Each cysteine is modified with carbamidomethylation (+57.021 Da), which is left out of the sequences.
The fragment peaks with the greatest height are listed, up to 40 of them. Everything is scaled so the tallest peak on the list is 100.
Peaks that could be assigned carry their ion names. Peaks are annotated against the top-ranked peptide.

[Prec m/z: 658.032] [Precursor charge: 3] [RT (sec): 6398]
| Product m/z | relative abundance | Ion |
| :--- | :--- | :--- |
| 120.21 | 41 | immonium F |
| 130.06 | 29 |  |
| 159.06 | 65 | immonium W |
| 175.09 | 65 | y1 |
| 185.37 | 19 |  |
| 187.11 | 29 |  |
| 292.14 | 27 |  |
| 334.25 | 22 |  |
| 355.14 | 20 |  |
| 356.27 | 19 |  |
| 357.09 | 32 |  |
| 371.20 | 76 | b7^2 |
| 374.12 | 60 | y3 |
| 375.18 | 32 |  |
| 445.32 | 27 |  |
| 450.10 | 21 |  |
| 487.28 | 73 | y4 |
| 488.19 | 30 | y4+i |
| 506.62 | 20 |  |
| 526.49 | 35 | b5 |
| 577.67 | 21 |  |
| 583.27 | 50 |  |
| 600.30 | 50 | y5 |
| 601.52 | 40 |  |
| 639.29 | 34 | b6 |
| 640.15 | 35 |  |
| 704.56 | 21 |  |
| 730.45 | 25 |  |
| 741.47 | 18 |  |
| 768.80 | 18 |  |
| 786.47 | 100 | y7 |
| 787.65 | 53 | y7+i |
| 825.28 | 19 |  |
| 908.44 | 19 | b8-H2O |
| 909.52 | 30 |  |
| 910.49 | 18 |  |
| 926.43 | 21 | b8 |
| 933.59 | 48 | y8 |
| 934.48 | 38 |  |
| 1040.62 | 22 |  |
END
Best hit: VFAHALTWLFGELIAQR (near certain, 99%)
Formula: C95H142N24O22; Calculated mass: 1971.0731 Da; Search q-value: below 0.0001; Measured neutral mass: 1971.074 Da; Stretches of unproven order: V1-A5, G11-E12, A15-Q16

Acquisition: In terms of species, the sample is from Mycolicibacterium smegmatis. Sample details: material: whole cells; medium: Middlebrook 7H9; time: mid-exponential phase (OD600 0.8); genotype: nagA deletion mutant. Cleaved with trypsin. Spectrometer: Orbitrap Fusion. Fragment masses are of low resolution, good to about 0.5 m/z.